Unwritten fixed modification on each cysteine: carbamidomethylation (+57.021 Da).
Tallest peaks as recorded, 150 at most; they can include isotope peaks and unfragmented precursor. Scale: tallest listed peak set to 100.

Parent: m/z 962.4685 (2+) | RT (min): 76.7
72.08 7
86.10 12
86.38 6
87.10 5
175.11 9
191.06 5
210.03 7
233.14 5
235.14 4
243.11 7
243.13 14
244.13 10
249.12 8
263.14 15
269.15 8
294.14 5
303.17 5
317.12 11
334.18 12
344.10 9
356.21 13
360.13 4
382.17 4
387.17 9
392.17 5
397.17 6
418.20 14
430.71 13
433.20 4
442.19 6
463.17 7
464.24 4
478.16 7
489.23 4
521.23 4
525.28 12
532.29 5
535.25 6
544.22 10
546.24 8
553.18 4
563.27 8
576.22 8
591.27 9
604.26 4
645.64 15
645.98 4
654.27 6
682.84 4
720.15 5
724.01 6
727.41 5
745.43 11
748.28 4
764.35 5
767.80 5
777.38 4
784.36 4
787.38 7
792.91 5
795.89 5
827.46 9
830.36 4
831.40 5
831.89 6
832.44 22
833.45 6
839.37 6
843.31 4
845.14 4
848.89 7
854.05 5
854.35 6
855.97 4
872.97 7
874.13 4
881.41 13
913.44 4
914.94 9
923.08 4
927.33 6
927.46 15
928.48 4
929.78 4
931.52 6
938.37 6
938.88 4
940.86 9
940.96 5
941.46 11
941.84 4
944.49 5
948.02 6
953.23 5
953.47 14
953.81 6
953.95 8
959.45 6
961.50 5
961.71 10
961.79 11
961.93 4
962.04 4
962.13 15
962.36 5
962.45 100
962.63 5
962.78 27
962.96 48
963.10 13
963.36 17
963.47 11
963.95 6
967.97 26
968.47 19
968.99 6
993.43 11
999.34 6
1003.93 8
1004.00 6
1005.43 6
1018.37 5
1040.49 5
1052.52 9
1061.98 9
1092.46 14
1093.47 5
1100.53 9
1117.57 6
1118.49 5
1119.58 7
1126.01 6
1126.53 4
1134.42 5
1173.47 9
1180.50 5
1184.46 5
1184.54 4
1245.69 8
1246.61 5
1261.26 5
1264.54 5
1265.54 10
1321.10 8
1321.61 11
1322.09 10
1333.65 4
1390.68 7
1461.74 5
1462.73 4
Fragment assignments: 303.17 = y3, 418.20 = y4, 745.43 = y7, 832.44 = y8, 931.52 = y9, 1117.57 = y11, 1246.61 = y12, 1333.65 = y13, 1390.68 = y14, 1461.74 = y15, 795.89 = y16^2, 831.40 = y17^2, 263.14 = b2, 334.18 = b3, 591.27 = b6, 993.43 = b10, 727.41 = y7-H2O, 787.38 = y16-NH3^2, 235.14 = a2, 953.47 = prec-H2O^2, 953.95 = prec-NH3^2, 72.08 = imm V, 86.10 = imm L/I, 833.45 = y8 isotope, 1462.73 = y15 isotope
Sequence: VYAEAGSEDAVSTLLDAGR (very strong)
Chemical formula: C81H130N22O32 | Monoisotopic mass: 1922.9222 Da | Mass error: +0.2 ppm | Explained intensity: 17% | Precursor neutral mass: 1922.922 Da

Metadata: The biological material was derived from Haloferax mediterranei ATCC 33500. The sample: strain: R-4 (ATCC 33500); material: membrane fraction (detergent micelles); genotype: wild type; treatment: anaerobic with 50 mM nitrate (denitrifying); time: 6 days anaerobic incubation; medium: 20% salt water with 0.5% yeast extract; extract: Triton X-100 solubilised membrane proteins; method: reversed-phase peptide LC, positive ESI QTOF, Auto MS/MS. Digestion was done with trypsin. Fragmentation mode: CID.